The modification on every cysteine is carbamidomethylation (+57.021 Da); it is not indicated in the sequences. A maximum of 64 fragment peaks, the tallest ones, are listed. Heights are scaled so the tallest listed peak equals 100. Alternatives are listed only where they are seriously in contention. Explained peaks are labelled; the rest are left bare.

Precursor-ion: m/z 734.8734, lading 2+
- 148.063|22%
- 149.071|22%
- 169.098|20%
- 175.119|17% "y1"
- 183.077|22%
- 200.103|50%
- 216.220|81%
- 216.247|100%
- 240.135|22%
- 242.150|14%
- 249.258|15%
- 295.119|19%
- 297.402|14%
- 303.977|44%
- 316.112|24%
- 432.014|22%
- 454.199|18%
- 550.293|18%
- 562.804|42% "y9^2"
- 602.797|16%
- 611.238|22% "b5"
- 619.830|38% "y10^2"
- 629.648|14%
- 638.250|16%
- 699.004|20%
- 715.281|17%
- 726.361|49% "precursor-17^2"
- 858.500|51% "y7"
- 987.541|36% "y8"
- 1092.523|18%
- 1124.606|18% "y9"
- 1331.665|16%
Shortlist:
1. TENHEESIQILR	probable, 90%
PTMs: none; Elemental formula: C61H101N19O23; Theoretical neutral mass: 1467.7318 Da; Matched intensity: 30%; Cleavages seen: 5 of 11; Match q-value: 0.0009; Neutral mass: 1467.732 Da; Order not shown by the fragments: T1-E2, E6-L11

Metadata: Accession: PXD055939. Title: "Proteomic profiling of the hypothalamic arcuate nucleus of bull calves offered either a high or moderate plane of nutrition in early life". Species of origin: Bos taurus. Sample details: material: hypothalamic arcuate nucleus. Digestion of the proteins employed trypsin. The instrument was Q Exactive HF, and the fragmentation method was HCD.